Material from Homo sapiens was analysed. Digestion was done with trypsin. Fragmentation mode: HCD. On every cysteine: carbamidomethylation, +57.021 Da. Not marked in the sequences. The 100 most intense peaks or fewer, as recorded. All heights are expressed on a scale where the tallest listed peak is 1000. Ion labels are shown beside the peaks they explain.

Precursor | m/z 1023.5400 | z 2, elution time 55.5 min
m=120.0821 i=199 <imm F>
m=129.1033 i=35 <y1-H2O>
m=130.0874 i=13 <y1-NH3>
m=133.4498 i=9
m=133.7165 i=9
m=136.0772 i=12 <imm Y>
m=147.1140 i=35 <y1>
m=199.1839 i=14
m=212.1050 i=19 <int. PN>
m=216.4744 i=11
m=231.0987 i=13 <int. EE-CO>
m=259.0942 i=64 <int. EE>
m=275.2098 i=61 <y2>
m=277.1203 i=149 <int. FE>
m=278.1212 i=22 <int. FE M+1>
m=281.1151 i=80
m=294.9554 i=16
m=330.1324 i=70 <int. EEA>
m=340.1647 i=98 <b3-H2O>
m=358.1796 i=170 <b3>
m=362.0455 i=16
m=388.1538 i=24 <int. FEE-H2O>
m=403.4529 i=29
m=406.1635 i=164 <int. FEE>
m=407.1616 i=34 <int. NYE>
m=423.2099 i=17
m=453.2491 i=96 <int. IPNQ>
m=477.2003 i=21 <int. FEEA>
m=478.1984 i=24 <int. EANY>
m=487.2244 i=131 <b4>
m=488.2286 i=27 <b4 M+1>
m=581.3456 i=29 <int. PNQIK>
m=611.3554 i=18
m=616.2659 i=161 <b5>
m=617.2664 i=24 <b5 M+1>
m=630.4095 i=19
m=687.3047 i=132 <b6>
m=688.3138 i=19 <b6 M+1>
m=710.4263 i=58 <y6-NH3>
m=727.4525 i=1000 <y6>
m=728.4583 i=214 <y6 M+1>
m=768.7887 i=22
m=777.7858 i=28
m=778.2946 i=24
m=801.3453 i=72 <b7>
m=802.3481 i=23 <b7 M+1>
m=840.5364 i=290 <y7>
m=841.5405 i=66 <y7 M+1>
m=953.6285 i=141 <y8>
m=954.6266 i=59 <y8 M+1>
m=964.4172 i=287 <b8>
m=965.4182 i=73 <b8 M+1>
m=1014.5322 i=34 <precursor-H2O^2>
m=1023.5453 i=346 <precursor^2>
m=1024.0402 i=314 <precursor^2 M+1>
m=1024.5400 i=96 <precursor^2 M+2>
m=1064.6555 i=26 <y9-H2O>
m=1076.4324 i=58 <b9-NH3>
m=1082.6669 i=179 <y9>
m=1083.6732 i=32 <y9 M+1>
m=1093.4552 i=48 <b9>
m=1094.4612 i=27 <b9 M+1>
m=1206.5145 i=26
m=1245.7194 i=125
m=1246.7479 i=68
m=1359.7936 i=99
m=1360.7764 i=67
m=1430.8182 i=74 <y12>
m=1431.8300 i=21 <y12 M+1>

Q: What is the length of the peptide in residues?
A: Residues: 17.

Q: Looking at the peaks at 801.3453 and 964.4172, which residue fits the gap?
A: Measured gap 163.0719 versus residue mass 163.0633: a match to tyrosine (Y).

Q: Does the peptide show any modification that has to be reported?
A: Yes, specifically cyclisation to pyroglutamate on the N-terminus.

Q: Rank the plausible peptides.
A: [-17.0265]-QVFEEANYEIIPNQIKK
Reliability: almost certain, 99%
Next best: n/a

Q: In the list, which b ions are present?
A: b3, b4, b5, b6, b7, b8 and b9.

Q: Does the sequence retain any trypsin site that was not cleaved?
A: No cut occurred after K16, so the count is 1.

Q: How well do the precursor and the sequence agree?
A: The calculated m/z comes out at 1023.5308, for an error of +9.0 ppm.